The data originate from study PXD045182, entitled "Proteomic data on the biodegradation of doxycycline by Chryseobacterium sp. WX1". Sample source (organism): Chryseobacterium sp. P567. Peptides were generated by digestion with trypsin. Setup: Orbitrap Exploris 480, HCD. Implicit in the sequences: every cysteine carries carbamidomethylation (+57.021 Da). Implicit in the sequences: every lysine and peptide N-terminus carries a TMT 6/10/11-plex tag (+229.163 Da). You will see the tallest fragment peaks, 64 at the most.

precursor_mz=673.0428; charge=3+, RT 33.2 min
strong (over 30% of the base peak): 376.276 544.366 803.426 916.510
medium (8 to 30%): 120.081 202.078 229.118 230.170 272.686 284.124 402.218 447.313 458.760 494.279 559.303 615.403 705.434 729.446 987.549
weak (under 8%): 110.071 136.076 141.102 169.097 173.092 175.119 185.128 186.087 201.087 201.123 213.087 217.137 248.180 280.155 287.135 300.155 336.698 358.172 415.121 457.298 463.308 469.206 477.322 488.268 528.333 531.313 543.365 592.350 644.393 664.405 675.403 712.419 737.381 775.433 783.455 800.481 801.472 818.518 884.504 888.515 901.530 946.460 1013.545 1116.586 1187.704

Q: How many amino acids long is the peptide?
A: 16 amino acid residues.

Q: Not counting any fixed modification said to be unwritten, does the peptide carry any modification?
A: No modifications to list.

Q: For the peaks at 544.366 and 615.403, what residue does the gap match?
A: Measured gap 71.037 versus residue mass 71.037: a match to alanine (A).

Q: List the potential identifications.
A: GNSALMIAETANAPAK (0.99)

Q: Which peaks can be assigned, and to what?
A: 544.366 (y3) | 803.426 (b6) | 376.276 (y1) | 916.510 (b7) | 230.170 (tag ion) | 559.303 (b4) | 729.446 (y5) | 615.403 (y4) | 447.313 (y2) | 987.549 (b8) | 272.686 (y3^2) | 1116.586 (b9) | 800.481 (y6) | 186.087 (internal AN) | 201.087 (internal AE) | 712.419 (y5-NH3) | 775.433 (a6) | 901.530 (y7) | 185.128 (internal AL) | 173.092 (internal TA) | 358.172 (internal TANA) | 287.135 (internal TAN) | 488.268 (b3) | 884.504 (y7-NH3) | 169.097 (internal AP) | 1013.545 (y8-NH3) | 783.455 (y6-NH3) | 141.102 (internal AP-CO) | 888.515 (a7) | 531.313 (a4)

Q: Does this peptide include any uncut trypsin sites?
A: Zero missed sites.

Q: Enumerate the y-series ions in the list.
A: y1, y2, y3, y4, y5, y6 and y7.